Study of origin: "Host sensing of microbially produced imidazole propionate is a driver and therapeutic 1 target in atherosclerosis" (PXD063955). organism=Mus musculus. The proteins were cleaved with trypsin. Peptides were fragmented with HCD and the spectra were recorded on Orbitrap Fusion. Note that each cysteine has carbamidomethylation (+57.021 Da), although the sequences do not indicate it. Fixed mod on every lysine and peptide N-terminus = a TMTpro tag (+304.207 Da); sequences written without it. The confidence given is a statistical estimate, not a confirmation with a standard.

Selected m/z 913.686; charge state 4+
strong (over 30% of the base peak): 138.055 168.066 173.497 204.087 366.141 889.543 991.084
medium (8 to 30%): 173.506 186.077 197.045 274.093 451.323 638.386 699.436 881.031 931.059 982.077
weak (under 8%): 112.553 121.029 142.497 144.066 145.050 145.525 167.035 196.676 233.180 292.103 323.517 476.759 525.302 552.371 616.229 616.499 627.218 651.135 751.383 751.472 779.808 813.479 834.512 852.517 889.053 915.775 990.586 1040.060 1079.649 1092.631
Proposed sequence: GYLLTLN(HexNAc3Hex6NeuAc1)FTK selected as M+1 [strong, 90%]
Molecular formula: C143[13C]14H254N18[15N]4O74
Theoretical neutral mass: 3649.7140 Da
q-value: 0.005
Source protein: Lysosome-associated membrane glycoprotein 1 (Lamp1, P11438)
Taxon: Mus musculus
Residues the ladder does not order: G1-Y2
Explained peaks: ox HexNAc fragment = 138.055 | ox HexNAc fragment = 144.066 | ox HexNAc-2H2O = 168.066 | ox HexNAc-H2O = 186.077 | ox HexNAc = 204.087 | ox NeuAc-H2O = 274.093 | ox NeuAc = 292.103 | ox HexHexNAc = 366.141 | y1 = 451.323 | b2 = 525.302 | y2 = 552.371 | b3 = 638.386 | y3 = 699.436 | b4 = 751.472 | y4 = 813.479 | b5-H2O = 834.512 | b5 = 852.517 | Y0++ = 889.543 | Y1++ = 991.084 | b7 = 1079.649 | Y2++ = 1092.631